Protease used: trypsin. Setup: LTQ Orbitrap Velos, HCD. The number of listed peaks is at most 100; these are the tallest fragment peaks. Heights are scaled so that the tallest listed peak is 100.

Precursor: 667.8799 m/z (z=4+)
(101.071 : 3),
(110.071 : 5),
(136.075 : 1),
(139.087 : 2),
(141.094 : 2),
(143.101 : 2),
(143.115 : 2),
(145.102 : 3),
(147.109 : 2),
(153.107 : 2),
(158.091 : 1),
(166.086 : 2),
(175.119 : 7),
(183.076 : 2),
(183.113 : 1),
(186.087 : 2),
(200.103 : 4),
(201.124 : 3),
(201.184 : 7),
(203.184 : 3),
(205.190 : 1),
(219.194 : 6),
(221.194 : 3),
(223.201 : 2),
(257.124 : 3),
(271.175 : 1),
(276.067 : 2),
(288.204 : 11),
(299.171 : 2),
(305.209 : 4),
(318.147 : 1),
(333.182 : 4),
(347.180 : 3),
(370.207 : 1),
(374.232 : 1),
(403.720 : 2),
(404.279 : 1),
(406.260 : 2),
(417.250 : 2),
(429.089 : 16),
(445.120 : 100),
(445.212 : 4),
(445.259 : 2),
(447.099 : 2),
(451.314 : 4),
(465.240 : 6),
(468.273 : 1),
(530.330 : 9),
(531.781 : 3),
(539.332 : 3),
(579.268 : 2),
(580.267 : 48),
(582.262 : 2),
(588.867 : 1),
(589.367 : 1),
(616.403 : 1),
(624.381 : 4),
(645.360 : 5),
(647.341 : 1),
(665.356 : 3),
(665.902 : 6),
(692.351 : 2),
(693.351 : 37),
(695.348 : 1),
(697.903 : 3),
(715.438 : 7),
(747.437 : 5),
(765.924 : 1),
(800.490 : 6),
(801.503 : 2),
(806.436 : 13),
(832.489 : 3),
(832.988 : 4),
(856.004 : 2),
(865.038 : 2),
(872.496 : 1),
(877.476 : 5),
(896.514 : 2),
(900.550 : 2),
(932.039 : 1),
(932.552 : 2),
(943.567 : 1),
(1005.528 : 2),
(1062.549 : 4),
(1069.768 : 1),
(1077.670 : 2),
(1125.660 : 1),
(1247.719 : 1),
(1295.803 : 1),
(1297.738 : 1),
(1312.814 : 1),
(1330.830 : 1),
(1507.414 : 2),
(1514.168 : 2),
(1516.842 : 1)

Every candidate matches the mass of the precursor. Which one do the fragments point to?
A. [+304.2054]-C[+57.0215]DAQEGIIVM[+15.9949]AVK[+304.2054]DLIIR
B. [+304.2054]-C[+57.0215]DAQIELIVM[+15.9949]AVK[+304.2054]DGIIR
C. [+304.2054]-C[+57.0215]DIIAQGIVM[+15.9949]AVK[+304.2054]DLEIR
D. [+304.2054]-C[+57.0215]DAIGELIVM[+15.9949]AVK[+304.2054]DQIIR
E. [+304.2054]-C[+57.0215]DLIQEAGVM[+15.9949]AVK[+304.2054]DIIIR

Option C, [+304.2054]-C[+57.0215]DIIAQGIVM[+15.9949]AVK[+304.2054]DLEIR. Matches (b and y ions) = 6 for A, 5 for B, 21 for C, 5 for D and 9 for E.

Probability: 99%
Annotation:
mz,ion
175.119,y1
288.204,y2
417.250,y3
530.330,y4
645.360,y5
1077.670,y6
539.332,y6^2
588.867,y7^2
624.381,y8^2
697.903,y9^2
747.437,y10^2
832.489,y12^2
896.514,y13^2
932.039,y14^2
465.240,b1
580.267,b2
693.351,b3
806.436,b4
877.476,b5
1005.528,b6
1062.549,b7
158.091,y1-17
271.175,y2-17
665.902,y9-64^2
715.438,y10-64^2
800.490,y12-64^2
665.356,a3
257.124,int AQG
299.171,int QGI
318.147,int VM[+15.9949]A
370.207,int IAQG
101.071,immonium Q
305.209,tag ion
589.367,y7^2+i
832.988,y12^2+i
932.552,y14^2+i